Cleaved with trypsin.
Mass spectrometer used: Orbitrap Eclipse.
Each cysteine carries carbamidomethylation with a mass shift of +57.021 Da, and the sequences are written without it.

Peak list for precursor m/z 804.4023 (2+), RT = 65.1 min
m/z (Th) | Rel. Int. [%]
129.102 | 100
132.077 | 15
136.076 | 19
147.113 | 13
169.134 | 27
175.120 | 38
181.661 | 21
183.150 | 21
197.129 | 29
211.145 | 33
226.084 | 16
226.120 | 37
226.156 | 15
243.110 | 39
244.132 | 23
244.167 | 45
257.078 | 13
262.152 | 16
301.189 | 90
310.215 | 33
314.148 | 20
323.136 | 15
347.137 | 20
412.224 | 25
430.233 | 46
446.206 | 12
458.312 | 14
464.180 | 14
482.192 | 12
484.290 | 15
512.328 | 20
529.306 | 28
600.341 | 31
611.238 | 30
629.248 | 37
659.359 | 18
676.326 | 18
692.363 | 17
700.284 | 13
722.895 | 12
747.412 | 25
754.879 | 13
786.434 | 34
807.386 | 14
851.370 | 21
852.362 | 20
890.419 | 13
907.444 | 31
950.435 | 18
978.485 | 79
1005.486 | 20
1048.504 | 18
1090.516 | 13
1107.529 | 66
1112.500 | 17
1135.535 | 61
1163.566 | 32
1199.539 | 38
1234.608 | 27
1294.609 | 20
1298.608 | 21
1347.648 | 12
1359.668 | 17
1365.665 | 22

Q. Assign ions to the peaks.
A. a2 169.13; y1 175.12; b2 197.13; y2 262.15; b3 310.22; y6 692.36; y14²⁺ 754.88; y7 807.39; y10-CH4SO 1048.50; y10 1112.50; y11-CH4SO 1135.54; y11 1199.54; y12-CH4SO 1234.61; y12 1298.61

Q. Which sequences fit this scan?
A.
* VPLVSSAM[Oxidation]DTVTESR (prob. 0.99)

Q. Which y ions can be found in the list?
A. y1, y2, y6, y7, y10, y11, y12 and y14.

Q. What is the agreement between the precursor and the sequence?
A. The theoretical value, m/z 804.4009, yields a relative error of +1.7 ppm.

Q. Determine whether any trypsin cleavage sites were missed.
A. No site was missed.

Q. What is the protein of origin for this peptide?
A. Inosine-5'-monophosphate dehydrogenase (guaB, P9WKI7), residues 78 to 92.